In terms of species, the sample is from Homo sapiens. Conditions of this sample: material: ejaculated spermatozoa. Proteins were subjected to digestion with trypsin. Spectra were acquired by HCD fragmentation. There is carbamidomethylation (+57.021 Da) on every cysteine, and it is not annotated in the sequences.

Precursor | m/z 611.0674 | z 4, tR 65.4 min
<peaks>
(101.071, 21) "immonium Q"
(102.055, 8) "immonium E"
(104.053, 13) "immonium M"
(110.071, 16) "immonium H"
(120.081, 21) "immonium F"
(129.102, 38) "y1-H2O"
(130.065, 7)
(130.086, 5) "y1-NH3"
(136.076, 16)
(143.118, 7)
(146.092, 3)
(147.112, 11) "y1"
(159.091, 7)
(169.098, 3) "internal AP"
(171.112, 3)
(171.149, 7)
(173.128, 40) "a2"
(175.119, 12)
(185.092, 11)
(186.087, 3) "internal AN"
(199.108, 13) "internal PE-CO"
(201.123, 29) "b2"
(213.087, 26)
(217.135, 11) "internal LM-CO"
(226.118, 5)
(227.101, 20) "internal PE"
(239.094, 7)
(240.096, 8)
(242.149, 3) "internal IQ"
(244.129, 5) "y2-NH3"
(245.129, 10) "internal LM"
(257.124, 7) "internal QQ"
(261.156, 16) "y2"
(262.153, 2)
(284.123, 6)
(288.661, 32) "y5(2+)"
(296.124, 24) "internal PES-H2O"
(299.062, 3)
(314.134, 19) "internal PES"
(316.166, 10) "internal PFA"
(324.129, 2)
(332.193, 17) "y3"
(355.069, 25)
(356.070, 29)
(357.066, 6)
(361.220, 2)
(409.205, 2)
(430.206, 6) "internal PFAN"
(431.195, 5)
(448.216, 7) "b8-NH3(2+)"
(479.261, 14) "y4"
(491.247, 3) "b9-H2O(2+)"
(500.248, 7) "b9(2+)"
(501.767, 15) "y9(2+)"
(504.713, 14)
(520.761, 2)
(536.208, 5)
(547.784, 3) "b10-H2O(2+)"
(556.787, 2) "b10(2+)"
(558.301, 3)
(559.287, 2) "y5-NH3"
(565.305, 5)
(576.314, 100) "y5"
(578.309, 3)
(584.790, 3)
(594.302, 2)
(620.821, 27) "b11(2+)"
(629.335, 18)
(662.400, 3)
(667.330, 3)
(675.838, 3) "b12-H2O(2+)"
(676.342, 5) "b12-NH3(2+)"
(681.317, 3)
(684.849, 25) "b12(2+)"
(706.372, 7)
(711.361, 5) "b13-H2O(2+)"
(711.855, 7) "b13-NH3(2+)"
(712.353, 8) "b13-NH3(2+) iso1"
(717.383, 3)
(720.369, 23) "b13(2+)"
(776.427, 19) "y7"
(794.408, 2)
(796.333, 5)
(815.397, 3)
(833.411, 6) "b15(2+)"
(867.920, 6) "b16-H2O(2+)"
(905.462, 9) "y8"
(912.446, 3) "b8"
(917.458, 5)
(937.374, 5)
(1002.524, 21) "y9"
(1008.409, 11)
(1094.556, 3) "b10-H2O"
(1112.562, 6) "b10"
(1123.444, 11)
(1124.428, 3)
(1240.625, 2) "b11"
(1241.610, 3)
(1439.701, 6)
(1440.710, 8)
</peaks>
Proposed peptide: SLMDKLSHSIQQAPESLPFANK
P(correct): 0.99
Modifications: none | Chemical formula: C107H173N29O34S | Theoretical neutral mass: 2440.2420 Da | Precursor mass error: -0.6 ppm | Matched intensity: 68% | Measured neutral mass: 2440.240 Da | Order not shown by the fragments: S1-L2, M3-H8, S16-L17